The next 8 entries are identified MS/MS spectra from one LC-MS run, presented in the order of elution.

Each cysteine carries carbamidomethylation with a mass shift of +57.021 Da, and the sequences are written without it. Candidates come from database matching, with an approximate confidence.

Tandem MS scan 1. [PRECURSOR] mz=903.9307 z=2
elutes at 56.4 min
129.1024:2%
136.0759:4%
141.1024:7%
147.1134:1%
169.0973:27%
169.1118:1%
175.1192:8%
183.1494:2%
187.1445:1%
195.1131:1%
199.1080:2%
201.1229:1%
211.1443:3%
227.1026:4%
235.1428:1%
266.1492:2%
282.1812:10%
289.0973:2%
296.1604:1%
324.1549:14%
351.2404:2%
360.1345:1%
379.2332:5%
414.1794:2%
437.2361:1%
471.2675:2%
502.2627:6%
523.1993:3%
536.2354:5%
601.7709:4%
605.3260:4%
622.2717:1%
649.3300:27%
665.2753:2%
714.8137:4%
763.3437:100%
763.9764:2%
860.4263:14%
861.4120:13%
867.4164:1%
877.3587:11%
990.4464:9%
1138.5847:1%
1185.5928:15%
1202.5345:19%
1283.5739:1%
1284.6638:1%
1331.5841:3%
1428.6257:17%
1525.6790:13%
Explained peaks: 136.0759 [Imm-Y], 175.1192 [y1], 289.0973 [b3], 360.1345 [b4], 471.2675 [y4], 523.1993 [b5], 622.2717 [b6], 860.4263 [y7], 1185.5928 [y10], 1284.6638 [y11]
Possible sequences:
#1 AGCAYVPLDPEYPAQR (confidence 0.90)
Bonds covered: 7 of 15
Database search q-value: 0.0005
From protein: Non-ribosomal peptide synthetase/polyketide synthase (MXAN_3779, Q1D5W2)
Order not shown by the fragments: A1-C3, P7-D9, P10-Y12, P13-Q15
Apparently also in the isolation window: PALPPEPDEPDFPTER [z=2] - 169.0973 [b2], 282.1812 [b3], 379.2332 [b4], 502.2627 [y4], 649.3300 [y5], 861.4120 [y7], 1202.5345 [y10], 1331.5841 [y11], 1428.6257 [y12], 1525.6790 [y13]

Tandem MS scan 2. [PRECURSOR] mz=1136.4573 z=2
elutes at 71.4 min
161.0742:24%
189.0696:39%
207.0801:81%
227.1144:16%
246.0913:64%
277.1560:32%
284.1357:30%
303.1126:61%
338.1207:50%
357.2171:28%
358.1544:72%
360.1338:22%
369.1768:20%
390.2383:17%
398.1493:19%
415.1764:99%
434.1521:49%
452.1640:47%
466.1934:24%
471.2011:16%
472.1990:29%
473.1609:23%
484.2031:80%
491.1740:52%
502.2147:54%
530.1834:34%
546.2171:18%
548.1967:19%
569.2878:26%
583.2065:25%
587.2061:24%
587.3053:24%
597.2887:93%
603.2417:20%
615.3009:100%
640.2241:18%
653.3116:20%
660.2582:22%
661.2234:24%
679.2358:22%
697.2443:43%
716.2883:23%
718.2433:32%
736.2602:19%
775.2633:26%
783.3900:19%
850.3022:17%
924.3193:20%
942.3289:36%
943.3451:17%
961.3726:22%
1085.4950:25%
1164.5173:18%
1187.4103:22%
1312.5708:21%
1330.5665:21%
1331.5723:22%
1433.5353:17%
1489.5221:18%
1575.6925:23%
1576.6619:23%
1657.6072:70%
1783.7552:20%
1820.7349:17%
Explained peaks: 189.0696 [y2-H2O], 207.0801 [y2], 246.0913 [int. GGM], 303.1126 [int. GGGM], 338.1207 [y3], 369.1768 [b3-H2O], 452.1640 [y5], 471.2011 [int. PAGGGM], 484.2031 [b4-H2O], 502.2147 [b4], 583.2065 [y6], 587.3053 [a5], 597.2887 [b5-H2O], 615.3009 [b5], 640.2241 [y7], 697.2443 [y8], 783.3900 [b7], 942.3289 [y11], 1085.4950 [b11], 1187.4103 [y14], 1312.5708 [b14-H2O], 1330.5665 [b14], 1331.5723 [b14 isotope], 1489.5221 [y18], 1657.6072 [y20], 1820.7349 [b20]
Possible sequences:
#1 EEKDLPAGGGMGGMGGMGGMGGMGM (confidence 0.90)
Bonds covered: 11 of 24
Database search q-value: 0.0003
From protein: Chaperonin GroEL 2 (groEL2, Q1D2S1)
Order not shown by the fragments: E1-D4, P6-A7, G8-M11, G12-M14, G15-M17, G24-M25

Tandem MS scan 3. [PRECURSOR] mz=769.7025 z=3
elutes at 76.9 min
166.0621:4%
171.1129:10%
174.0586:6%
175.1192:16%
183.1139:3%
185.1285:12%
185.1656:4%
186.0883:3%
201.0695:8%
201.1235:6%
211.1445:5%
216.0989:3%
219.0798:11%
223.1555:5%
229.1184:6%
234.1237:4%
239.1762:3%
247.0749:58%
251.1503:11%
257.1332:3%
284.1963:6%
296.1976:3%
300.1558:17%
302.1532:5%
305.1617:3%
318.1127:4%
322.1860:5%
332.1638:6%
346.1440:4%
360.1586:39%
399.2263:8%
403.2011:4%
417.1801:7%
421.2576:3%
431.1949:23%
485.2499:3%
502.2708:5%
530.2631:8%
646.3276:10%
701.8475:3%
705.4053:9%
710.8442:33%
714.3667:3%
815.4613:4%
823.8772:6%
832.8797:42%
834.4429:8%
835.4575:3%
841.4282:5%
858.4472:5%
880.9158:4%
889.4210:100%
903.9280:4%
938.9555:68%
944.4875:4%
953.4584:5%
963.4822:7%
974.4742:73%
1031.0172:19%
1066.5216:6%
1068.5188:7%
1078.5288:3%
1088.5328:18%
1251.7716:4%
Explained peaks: 171.1129 [int. AV], 175.1192 [y1], 185.1285 [int. IA], 201.1235 [int. DI-CO], 219.0798 [a2], 229.1184 [int. DI], 247.0749 [b2], 284.1963 [int. IAV], 300.1558 [int. DIA], 305.1617 [y2-NH3], 322.1860 [y2], 332.1638 [a3], 360.1586 [b3], 399.2263 [int. DIAV], 403.2011 [a4], 421.2576 [y3], 431.1949 [b4], 502.2708 [a5], 530.2631 [b5], 646.3276 [y11++], 705.4053 [y6], 710.8442 [y12++], 823.8772 [y14-H2O++], 832.8797 [y14++], 834.4429 [y7], 880.9158 [y15-NH3++], 889.4210 [y15++], 938.9555 [y16++], 963.4822 [y8], 974.4742 [y17++], 1031.0172 [y18++], 1088.5328 [y19++]
Possible sequences:
#1 MDIAVIEDEGRDEEGNLVFR (confidence 0.99)
Bonds covered: 14 of 19
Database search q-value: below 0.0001
From protein: MaoC domain protein (MXAN_4673, Q1D3D4)
Order not shown by the fragments: E7-D8, G10-D12, G15-L17

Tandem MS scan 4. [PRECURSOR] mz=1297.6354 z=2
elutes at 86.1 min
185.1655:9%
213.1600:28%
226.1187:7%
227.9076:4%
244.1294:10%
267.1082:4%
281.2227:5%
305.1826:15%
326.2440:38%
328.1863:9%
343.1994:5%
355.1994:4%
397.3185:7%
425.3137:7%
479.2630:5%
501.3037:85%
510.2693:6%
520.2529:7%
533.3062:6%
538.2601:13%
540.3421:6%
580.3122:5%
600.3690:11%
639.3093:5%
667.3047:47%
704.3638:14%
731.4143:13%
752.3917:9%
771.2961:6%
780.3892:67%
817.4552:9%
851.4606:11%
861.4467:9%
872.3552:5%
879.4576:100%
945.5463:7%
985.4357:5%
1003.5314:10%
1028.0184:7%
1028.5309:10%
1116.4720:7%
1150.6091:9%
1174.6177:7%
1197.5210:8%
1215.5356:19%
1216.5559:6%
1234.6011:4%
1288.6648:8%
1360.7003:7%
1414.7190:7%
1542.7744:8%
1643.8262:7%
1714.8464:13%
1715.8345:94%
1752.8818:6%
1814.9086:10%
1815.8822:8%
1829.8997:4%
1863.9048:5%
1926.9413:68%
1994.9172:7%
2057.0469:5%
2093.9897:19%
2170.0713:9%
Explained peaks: 185.1655 [int. LV-CO], 213.1600 [int. LV], 267.1082 [int. HE], 305.1826 [y3], 355.1994 [int. PVSA], 479.2630 [int. HELV], 501.3037 [y5], 510.2693 [a5], 520.2529 [b5-H2O], 538.2601 [b5], 600.3690 [y6], 639.3093 [a6], 667.3047 [b6], 731.4143 [y7], 752.3917 [a7], 780.3892 [b7], 851.4606 [a8], 861.4467 [b8-H2O], 879.4576 [b8], 945.5463 [y9], 1174.6177 [y12], 1234.6011 [b11], 1360.7003 [y13], 1715.8345 [y16], 1814.9086 [y17], 1994.9172 [b18], 2057.0469 [y19], 2093.9897 [b19]
Possible sequences:
#1 DLATHELVPEEWGGDTIMVPVSAK (confidence 0.90)
Bonds covered: 11 of 23
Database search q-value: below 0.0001
From protein: Translation initiation factor IF-2 (infB, Q1DAM6)
Order not shown by the fragments: D1-H5, P9-E11, G13-D15, T16-I17, P20-V21, S22-K24

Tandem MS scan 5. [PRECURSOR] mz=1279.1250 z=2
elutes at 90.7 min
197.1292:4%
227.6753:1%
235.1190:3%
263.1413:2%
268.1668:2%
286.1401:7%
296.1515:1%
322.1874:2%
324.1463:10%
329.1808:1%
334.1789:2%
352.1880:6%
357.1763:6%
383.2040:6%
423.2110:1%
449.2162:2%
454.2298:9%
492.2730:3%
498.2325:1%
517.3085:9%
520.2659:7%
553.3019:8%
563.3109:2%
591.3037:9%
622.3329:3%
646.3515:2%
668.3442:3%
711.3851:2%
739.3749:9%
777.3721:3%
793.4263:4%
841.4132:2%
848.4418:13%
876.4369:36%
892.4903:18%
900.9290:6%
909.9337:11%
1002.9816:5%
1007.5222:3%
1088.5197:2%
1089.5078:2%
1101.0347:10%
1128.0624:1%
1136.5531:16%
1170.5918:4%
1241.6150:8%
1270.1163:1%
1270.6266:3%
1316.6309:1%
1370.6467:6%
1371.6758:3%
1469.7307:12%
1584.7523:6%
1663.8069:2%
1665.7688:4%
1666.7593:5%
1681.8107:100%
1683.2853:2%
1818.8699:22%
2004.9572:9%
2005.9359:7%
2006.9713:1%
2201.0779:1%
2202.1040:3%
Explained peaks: 197.1292 [int. PV], 235.1190 [int. HP], 268.1668 [int. APV], 286.1401 [b3], 296.1515 [int. WH-CO], 324.1463 [int. WH], 329.1808 [a4], 357.1763 [b4], 449.2162 [int. HPDV], 454.2298 [b5], 517.3085 [y5], 520.2659 [int. PVWH], 553.3019 [b6], 646.3515 [y6], 711.3851 [a7], 739.3749 [b7], 793.4263 [y7], 841.4132 [y15++], 848.4418 [a8], 876.4369 [b8], 892.4903 [y8], 900.9290 [y16-H2O++], 909.9337 [y16++], 1002.9816 [y17++], 1007.5222 [y9], 1088.5197 [b10], 1101.0347 [y19++], 1128.0624 [y20-NH3++], 1136.5531 [y20++], 1170.5918 [y10], 1241.6150 [y11], 1270.1163 [precursor-H2O++], 1270.6266 [precursor-NH3++], 1316.6309 [b12], 1370.6467 [y12], 1469.7307 [y13], 1584.7523 [y14], 1663.8069 [y15-H2O], 1665.7688 [b15], 1666.7593 [b15 isotope], 1681.8107 [y15], 1818.8699 [y16], 2004.9572 [y17], 2201.0779 [y19]
Possible sequences:
#1 VADAPVWHPDVEAYDVFEGATLR (confidence 0.99)
Bonds covered: 16 of 22
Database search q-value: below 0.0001
From protein: Peptidase, M3 (Thimet oligopeptidase) family (MXAN_5836, Q1D050)
Order not shown by the fragments: V1-D3, G19-R23

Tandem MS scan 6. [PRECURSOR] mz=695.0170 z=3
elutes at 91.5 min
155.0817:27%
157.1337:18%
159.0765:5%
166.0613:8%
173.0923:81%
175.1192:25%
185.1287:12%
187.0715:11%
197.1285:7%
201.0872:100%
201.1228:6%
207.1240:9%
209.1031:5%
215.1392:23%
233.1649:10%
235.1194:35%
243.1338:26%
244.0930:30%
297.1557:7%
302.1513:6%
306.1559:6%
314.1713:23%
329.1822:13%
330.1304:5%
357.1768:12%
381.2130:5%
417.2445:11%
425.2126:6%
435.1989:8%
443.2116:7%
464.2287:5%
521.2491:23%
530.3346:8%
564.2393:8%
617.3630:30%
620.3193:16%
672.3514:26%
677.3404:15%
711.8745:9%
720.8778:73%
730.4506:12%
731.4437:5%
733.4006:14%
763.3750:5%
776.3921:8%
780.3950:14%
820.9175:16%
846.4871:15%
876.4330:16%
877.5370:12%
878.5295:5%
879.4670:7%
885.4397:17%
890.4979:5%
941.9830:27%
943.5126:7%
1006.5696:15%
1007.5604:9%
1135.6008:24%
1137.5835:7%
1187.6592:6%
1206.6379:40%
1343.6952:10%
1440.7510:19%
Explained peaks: 173.0923 [a2], 175.1192 [y1], 201.0872 [b2], 201.1228 [int. LS], 207.1240 [int. PH-CO], 209.1031 [int. HA], 215.1392 [int. EL-CO], 235.1194 [int. PH], 243.1338 [int. EL], 306.1559 [int. PHA], 314.1713 [b3], 330.1304 [int. EAE], 417.2445 [y3], 435.1989 [int. AEPH], 443.2116 [b4], 530.3346 [y4], 564.2393 [int. PHAEE], 617.3630 [y5], 672.3514 [y11++], 711.8745 [y12-H2O++], 720.8778 [y12++], 730.4506 [y6], 776.3921 [y13-H2O++], 820.9175 [y14++], 876.4330 [y15-H2O++], 885.4397 [y15++], 941.9830 [y16++], 1135.6008 [y9], 1206.6379 [y10], 1343.6952 [y11], 1440.7510 [y12]
Possible sequences:
#1 AELEAEPHAEEFLSLLER (confidence 0.99)
Bonds covered: 12 of 17
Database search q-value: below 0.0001
From protein: Putative cysteine ligase BshC (bshC, Q1CZ49)
Order not shown by the fragments: A1-E2, A5-E6, E10-F12, L16-E17
Apparently also in the isolation window: DAGIPAQQINQVLLVGGMTR [z=3] - 187.0715 [b2], 244.0930 [b3], 357.1768 [b4], 464.2287 [y4], 521.2491 [y5], 620.3193 [y6], 733.4006 [y7], 846.4871 [y8], 1187.6592 [y11]

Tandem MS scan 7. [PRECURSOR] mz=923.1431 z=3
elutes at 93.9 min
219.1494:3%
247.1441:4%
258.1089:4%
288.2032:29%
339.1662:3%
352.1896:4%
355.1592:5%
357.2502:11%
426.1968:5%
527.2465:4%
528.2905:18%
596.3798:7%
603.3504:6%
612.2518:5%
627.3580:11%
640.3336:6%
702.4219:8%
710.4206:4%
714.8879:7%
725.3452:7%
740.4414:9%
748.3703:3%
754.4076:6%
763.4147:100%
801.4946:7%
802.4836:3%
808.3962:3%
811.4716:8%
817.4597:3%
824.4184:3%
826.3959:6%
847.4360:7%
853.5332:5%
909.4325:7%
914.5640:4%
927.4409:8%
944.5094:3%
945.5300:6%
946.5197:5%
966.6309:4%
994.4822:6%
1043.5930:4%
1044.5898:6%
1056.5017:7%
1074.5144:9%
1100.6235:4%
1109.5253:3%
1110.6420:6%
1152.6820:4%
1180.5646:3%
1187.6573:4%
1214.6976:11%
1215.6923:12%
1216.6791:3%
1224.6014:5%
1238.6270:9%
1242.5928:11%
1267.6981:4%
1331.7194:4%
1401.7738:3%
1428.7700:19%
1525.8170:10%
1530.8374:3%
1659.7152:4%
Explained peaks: 258.1089 [int. EQ], 288.2032 [y2], 339.1662 [int. PPGS], 355.1592 [int. PEQ], 426.1968 [int. PEQA], 527.2465 [b5], 603.3504 [y5], 640.3336 [b6], 702.4219 [y6], 714.8879 [y14++], 754.4076 [y15-H2O++], 763.4147 [y15++], 801.4946 [y7], 808.3962 [b8-H2O], 826.3959 [b8], 909.4325 [b9-H2O], 914.5640 [y8], 927.4409 [b9], 1043.5930 [y9], 1056.5017 [b10-H2O], 1074.5144 [b10], 1100.6235 [y10], 1187.6573 [y11], 1224.6014 [b12-H2O], 1242.5928 [b12], 1331.7194 [y13], 1428.7700 [y14], 1525.8170 [y15]
Possible sequences:
#1 TPEQALGETFPAPPGSSGELVVVTDLR (confidence 0.99)
Bonds covered: 16 of 26
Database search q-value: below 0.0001
From protein: GTP cyclohydrolase I (MXAN_2955, Q1D858)
Order not shown by the fragments: T1-A5, G7-E8, P11-A12, G15-S16, V23-D25, L26-R27

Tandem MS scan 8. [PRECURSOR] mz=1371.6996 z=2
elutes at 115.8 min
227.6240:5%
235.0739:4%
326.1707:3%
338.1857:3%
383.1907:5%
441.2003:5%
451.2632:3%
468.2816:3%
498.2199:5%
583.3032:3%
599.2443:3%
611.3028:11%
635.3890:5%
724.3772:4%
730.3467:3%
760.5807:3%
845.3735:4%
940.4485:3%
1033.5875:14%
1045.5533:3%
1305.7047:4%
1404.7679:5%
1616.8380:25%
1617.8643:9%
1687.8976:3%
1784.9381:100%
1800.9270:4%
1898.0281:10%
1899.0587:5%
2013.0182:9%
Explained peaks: 235.0739 [b2], 326.1707 [int. PDI], 338.1857 [y2], 383.1907 [int. IGPD], 441.2003 [int. PDID], 451.2632 [y3], 599.2443 [b6-H2O], 635.3890 [y5], 730.3467 [b7], 845.3735 [b8], 940.4485 [b9-H2O], 1033.5875 [y9], 1305.7047 [y12], 1404.7679 [y13], 1616.8380 [y15], 1687.8976 [y16], 1784.9381 [y17], 1898.0281 [y18], 2013.0182 [y19]
Possible sequences:
#1 SM(ox)IGPDIDIPAPDVGTNPGIMALLYR (confidence 0.90)
Bonds covered: 12 of 25
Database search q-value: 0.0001
From protein: Glu/Leu/Phe/Val dehydrogenase family protein (MXAN_4327, Q1D4C2)
Order not shown by the fragments: S1-M2, I3-I7, P12-D13, G15-N17, P18-M21, A22-L23, Y25-R26

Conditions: Material from Myxococcus xanthus DK 1622 was analysed. Conditions of this sample: strain: DK1622 derivative. Proteolysis was carried out with trypsin. Instrument used: Q Exactive.